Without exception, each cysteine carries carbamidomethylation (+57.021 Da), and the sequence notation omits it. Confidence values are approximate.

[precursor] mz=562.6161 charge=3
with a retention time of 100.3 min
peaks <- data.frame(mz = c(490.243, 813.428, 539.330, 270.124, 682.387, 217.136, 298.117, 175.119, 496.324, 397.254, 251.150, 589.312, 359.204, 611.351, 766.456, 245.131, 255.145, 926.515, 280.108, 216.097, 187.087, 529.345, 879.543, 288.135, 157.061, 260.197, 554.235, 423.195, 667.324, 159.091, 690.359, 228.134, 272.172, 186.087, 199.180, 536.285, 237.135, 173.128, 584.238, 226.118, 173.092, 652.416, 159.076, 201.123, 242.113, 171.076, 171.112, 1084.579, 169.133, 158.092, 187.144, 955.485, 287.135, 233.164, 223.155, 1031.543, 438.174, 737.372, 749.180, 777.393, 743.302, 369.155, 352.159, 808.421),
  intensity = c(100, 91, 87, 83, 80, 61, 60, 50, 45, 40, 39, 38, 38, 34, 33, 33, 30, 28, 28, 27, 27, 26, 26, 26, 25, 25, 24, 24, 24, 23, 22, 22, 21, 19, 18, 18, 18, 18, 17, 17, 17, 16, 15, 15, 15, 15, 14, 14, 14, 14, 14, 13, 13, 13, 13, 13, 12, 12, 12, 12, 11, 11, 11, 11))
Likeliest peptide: EWANTGTIMADVHLK (confidence 99%)
Precursor mass error: +1.3 ppm
Protein: Lipoprotein (SPO0504, Q5LW39)
Organism: Ruegeria pomeroyi
Observed mass: 1684.826 Da
Fragment matches: 159.091 -> imm W; 260.197 -> y2; 287.135 -> internal-ANT; 288.135 -> a2; 298.117 -> b2-H2O; 352.159 -> internal-DVH; 369.155 -> b3-H2O; 397.254 -> y3; 423.195 -> internal-ADVH; 496.324 -> y4; 611.351 -> y5; 682.387 -> y6; 743.302 -> b7-NH3; 813.428 -> y7; 926.515 -> y8; 1084.579 -> y10

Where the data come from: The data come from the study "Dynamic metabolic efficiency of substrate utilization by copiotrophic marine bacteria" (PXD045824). The study covers Alteromonas macleodii and Ruegeria pomeroyi DSS-3. enzyme=trypsin. The instrument was Orbitrap Fusion.